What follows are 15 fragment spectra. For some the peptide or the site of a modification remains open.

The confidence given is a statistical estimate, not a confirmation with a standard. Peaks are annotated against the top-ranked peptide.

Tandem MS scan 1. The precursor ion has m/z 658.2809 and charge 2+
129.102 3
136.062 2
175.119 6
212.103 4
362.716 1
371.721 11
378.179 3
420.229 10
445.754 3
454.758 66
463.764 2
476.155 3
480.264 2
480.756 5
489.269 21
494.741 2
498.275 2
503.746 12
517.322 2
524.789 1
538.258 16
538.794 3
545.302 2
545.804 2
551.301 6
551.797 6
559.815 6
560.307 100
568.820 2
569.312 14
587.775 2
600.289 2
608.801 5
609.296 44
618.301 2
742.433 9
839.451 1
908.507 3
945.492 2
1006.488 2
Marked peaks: y1 175.119 | y4 517.322 | y6 742.433 | y6^2 371.721 | y8 1006.488 | y8^2 503.746 | y6-H2O^2 362.716 | y8-H3PO4 908.507 | y8-H3PO4^2 454.758 | y8-H2O^2 494.741 | y9-H3PO4^2 538.258 | b3-H3PO4 212.103 | b5-H3PO4 476.155 | parent-H3PO4^2 609.296
Proposed peptides:
#1 AAS(ph)PS(ph)PQSVRR (99%)

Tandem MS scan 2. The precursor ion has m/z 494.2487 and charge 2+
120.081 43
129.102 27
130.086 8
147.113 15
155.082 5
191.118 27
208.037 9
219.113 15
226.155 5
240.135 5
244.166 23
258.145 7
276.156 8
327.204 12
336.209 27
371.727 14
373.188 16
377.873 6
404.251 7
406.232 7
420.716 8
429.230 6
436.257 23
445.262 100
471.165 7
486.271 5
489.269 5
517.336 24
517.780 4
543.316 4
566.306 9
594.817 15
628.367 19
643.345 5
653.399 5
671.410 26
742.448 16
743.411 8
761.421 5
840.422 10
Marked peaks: nothing assigned
Proposed peptides: none found

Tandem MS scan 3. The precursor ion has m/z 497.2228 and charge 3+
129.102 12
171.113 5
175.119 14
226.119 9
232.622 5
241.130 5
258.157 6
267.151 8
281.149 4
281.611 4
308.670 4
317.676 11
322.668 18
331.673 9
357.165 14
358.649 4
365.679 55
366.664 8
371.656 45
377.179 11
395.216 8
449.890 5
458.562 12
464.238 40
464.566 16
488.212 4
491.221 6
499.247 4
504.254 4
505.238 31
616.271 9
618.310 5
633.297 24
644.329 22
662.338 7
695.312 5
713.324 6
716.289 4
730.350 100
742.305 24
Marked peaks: nothing assigned
Proposed peptides: none found

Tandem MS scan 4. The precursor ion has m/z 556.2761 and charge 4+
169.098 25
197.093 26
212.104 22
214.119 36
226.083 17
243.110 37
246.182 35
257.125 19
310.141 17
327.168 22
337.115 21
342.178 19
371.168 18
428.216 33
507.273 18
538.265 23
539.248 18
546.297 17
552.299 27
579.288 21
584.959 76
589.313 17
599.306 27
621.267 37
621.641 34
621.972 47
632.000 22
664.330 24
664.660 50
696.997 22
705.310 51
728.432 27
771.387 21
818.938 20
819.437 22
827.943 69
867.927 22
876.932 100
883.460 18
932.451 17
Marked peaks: nothing assigned
Proposed peptides: unidentified

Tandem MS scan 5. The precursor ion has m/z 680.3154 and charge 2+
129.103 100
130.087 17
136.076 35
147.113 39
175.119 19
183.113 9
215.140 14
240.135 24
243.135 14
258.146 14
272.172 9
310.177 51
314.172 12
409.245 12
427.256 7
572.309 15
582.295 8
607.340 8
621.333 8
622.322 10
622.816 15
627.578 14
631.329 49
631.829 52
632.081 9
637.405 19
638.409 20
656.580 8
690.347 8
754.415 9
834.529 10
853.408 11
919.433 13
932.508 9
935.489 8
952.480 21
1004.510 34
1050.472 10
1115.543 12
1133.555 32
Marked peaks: y1 147.113 | y2 310.177 | y3 409.245 | y4 572.309 | y7 935.489 | b2 258.146 | y1-H2O 129.103 | y1-NH3 130.087 | y6-H2O 754.415 | y8-H3PO4 1004.510 | y9-H3PO4 1133.555 | b2-H2O 240.135 | b6-H3PO4 690.347 | b7-H3PO4 853.408 | b8-H3PO4 952.480 | b9-H3PO4 1115.543 | parent-H3PO4^2 631.329 | immonium Y 136.076 | parent-H3PO4^2 isotope 631.829
Proposed peptides:
#1 KES(ph)YSIYVYK (60%)
#2 KESYS(ph)IYVYK (40%)

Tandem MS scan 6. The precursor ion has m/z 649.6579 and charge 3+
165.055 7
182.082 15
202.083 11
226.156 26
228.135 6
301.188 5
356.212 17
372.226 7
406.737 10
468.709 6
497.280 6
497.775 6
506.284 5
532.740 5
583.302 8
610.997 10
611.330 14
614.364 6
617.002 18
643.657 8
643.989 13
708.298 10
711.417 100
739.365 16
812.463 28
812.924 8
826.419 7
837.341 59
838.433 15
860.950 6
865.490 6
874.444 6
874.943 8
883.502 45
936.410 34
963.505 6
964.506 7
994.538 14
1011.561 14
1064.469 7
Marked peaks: y3 301.188 | y4 372.226 | y6 614.364 | y7 711.417 | y7^2 356.212 | y8 812.463 | y8^2 406.737 | y9 883.502 | y10 1011.561 | y10^2 506.284 | b2 226.156 | b6 708.298 | b7 837.341 | b8 936.410 | b8^2 468.709 | b9 1064.469 | b9^2 532.740 | y9-H2O 865.490 | y10-NH3 994.538 | y10-H2O^2 497.280 | y10-NH3^2 497.775 | y12-H2O^2 611.330 | y17-H3PO4^2 860.950 | b7-H3PO4 739.365 | b8-H3PO4 838.433 | parent-H3PO4^3 617.002 | parent-H2O^3 643.657 | parent-NH3^3 643.989 | VQ internal 228.135
Proposed peptides:
#1 KPS(ph)VSEEVQATPNKAGPK (65%)
#2 KPSVS(ph)EEVQATPNKAGPK (30%)

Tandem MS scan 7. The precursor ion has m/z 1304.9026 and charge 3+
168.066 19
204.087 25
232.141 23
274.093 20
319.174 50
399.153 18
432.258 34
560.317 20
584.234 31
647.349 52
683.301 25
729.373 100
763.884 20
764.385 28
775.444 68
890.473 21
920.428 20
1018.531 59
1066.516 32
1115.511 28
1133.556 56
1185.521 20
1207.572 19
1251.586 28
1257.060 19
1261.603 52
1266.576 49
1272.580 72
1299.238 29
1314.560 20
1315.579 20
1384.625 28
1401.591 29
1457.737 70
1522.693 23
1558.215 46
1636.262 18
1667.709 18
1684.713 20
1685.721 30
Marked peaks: y2 232.141 | y3 319.174 | y4 432.258 | y5 560.317 | y6 647.349 | y7 775.444 | y8 890.473 | y9 1018.531 | y10 1133.556 | y13 1457.737 | y13^2 729.373 | b11 1185.521 | b12 1314.560 | b13 1401.591 | b16 1684.713 | y14-H3PO4^2 763.884 | y22-H3PO4^2 1207.572 | b4-H2O 399.153 | b6-H2O 584.234 | b7-H2O 683.301 | parent-NH3^3 1299.238 | y14-H3PO4^2 isotope 764.385 | b12 isotope 1315.579 | b16 isotope 1685.721
Proposed peptides:
#1 EGETQGVAFEHESPADFQNSQS(ph)PVQDQDKSQLSGR (95%)

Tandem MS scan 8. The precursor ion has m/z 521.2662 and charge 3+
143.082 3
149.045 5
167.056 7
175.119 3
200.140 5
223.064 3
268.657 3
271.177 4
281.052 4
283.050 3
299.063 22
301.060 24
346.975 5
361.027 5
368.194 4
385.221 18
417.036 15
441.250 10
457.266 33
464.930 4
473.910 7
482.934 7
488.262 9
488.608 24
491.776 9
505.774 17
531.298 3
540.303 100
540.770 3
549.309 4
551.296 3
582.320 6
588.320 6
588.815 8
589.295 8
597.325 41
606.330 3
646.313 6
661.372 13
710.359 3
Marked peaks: nothing assigned
Proposed peptides: no reliable match

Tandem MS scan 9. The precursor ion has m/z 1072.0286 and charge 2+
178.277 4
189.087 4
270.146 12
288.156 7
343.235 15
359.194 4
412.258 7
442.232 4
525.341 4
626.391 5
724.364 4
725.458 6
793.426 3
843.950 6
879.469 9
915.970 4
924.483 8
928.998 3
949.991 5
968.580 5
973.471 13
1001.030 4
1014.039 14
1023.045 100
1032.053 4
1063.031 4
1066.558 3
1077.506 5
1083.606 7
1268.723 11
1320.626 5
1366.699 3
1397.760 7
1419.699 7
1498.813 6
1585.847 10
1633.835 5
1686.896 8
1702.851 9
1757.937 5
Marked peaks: y3 343.235 | y6 724.364 | y9 1066.558 | y12 1366.699 | b2 189.087 | b3 288.156 | b4 359.194 | b11 1077.506 | b13 1320.626 | b14 1419.699 | b16 1633.835 | y4-H3PO4 412.258 | y5-H3PO4 525.341 | y6-H3PO4 626.391 | y7-H3PO4 725.458 | y9-H3PO4 968.580 | y10-H3PO4 1083.606 | y12-H3PO4 1268.723 | y13-H3PO4 1397.760 | y14-H3PO4 1498.813 | y15-H3PO4 1585.847 | y15-H3PO4^2 793.426 | y16-H3PO4 1686.896 | y16-H3PO4^2 843.950 | y17-H3PO4 1757.937 | y17-H3PO4^2 879.469 | y18-H3PO4^2 928.998 | b3-H2O 270.146 | b5-H2O 442.232 | b17-H3PO4 1702.851 | b19-H3PO4^2 949.991 | parent-H3PO4^2 1023.045 | parent-H2O^2 1063.031
Proposed peptides:
#1 TSVATSTEGKDKDVTLS(ph)PVK (99%)

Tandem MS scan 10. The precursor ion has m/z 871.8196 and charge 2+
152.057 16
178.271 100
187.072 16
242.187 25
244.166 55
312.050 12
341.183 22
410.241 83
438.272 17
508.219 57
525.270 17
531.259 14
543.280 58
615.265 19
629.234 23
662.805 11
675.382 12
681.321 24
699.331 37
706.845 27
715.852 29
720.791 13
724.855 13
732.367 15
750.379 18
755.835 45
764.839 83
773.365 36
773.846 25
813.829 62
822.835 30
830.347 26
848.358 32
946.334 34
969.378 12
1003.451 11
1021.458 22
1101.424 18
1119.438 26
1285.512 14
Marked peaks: nothing assigned
Proposed peptides: unidentified

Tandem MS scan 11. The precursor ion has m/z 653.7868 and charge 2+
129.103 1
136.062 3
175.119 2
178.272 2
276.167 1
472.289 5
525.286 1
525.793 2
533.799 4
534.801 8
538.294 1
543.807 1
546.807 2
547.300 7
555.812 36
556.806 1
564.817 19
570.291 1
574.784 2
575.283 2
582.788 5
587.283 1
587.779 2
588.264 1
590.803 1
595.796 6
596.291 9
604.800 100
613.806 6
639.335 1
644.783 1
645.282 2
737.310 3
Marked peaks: nothing assigned
Proposed peptides: unidentified

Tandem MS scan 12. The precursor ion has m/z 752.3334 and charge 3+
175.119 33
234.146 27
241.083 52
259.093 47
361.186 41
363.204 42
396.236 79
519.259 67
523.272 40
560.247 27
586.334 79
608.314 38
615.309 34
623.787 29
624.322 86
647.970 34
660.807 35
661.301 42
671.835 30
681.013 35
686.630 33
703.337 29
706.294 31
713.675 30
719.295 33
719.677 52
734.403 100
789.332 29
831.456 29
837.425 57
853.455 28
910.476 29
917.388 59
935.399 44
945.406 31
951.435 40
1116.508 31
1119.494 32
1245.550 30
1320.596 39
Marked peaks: nothing assigned
Proposed peptides: unassigned

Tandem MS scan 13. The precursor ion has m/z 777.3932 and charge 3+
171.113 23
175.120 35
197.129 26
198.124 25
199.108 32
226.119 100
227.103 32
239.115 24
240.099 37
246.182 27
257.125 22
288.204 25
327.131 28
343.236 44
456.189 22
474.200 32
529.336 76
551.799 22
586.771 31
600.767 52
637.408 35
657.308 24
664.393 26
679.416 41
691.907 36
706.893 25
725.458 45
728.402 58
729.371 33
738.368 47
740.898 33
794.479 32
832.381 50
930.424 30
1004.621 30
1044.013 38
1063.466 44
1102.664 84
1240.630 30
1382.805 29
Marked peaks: nothing assigned
Proposed peptides: unknown

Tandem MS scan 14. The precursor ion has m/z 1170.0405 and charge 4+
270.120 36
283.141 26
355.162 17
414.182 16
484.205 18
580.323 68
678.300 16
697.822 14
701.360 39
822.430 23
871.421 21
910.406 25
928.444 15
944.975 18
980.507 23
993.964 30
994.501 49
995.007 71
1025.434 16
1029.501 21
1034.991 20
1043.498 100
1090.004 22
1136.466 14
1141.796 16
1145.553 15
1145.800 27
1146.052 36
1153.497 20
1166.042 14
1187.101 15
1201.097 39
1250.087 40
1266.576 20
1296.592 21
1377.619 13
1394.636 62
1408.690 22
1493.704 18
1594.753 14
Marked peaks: nothing assigned
Proposed peptides: unknown

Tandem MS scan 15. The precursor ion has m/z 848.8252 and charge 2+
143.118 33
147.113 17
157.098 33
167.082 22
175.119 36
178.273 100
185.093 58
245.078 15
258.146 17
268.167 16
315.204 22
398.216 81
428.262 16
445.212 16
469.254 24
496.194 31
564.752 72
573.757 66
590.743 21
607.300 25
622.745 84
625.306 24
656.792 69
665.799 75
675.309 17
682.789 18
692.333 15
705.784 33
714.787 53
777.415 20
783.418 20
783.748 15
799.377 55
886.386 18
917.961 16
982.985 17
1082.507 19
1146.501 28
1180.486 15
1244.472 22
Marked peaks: nothing assigned
Proposed peptides: none found

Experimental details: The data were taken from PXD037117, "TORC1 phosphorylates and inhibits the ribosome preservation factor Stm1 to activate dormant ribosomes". The study covers Saccharomyces cerevisiae and Homo sapiens. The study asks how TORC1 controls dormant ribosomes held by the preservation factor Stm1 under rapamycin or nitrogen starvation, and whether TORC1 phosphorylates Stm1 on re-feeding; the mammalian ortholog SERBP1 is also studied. MS used: Orbitrap Fusion Lumos.